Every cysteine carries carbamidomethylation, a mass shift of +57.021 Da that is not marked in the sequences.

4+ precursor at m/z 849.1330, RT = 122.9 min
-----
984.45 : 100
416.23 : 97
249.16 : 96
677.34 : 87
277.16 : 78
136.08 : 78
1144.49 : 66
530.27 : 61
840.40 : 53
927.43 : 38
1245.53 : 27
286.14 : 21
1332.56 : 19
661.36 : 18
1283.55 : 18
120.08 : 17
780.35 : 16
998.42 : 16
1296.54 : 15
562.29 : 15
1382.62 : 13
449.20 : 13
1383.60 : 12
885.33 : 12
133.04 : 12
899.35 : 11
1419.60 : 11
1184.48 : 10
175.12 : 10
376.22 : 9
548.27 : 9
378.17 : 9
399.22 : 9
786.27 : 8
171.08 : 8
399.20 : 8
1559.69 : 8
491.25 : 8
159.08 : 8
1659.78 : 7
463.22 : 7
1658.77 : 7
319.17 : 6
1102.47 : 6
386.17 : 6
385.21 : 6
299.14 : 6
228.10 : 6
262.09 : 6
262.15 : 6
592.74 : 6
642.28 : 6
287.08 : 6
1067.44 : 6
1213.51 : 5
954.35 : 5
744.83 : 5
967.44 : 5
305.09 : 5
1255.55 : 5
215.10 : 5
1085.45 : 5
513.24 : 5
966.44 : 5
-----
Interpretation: IYVDAVIN[Deamidated]HMCGNAVSAGTSSTCGSYFNPGSR (medium); alternatively IYVDAVINHMCGN[Deamidated]AVSAGTSSTCGSYFNPGSR (very low)
The peaks do not settle the modification site.
Observed mass: 3392.503 Da
Peak labels for the leading candidate:
-----
984.45 : 100 [y9]
416.23 : 97 [y4]
249.16 : 96 [a2]
677.34 : 87 [y6]
277.16 : 78 [b2]
136.08 : 78 [Imm-Y]
1144.49 : 66 [y10]
530.27 : 61 [y5]
840.40 : 53 [y7]
927.43 : 38 [y8]
1245.53 : 27 [y11]
286.14 : 21 [internal-VDA]
1332.56 : 19 [y12]
661.36 : 18 [b6]
1283.55 : 18 [?]
120.08 : 17 [Imm-F]
780.35 : 16 [b14++]
998.42 : 16 [?]
1296.54 : 15 [?]
562.29 : 15 [b5]
1382.62 : 13 [?]
449.20 : 13 [internal-YVDA]
1383.60 : 12 [?]
885.33 : 12 [?]
133.04 : 12 [Imm-C(cam)]
899.35 : 11 [?]
1419.60 : 11 [y13]
1184.48 : 10 [y23++]
175.12 : 10 [y1]
376.22 : 9 [b3]
548.27 : 9 [?]
378.17 : 9 [internal-YVD]
399.22 : 9 [internal-DAVI]
786.27 : 8 [?]
171.08 : 8 [?]
399.20 : 8 [y4-NH3]
1559.69 : 8 [b14]
491.25 : 8 [b4]
159.08 : 8 [internal-SA]
1659.78 : 7 [b15 13C]
463.22 : 7 [?]
1658.77 : 7 [b15]
319.17 : 6 [y3]
1102.47 : 6 [?]
386.17 : 6 [?]
385.21 : 6 [internal-VDAV]
299.14 : 6 [?]
228.10 : 6 [?]
262.09 : 6 [internal-TC]
262.15 : 6 [y2]
592.74 : 6 [?]
642.28 : 6 [?]
287.08 : 6 [internal-CGS-H2O]
1067.44 : 6 [?]
1213.51 : 5 [?]
954.35 : 5 [?]
744.83 : 5 [b13++]
967.44 : 5 [y9-NH3]
305.09 : 5 [internal-CGS]
1255.55 : 5 [?]
215.10 : 5 [internal-VD]
1085.45 : 5 [?]
513.24 : 5 [y5-NH3]
966.44 : 5 [y9-H2O]
-----

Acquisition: In terms of species, the sample is from Homo sapiens. Conditions of this sample: material: stimulated saliva; extract: LysC and trypsin digest; method: nano-LC C18 reversed phase, Q Exactive HF, top12 DDA HCD. The protease used was trypsin. The technique used to fragment the peptides was HCD.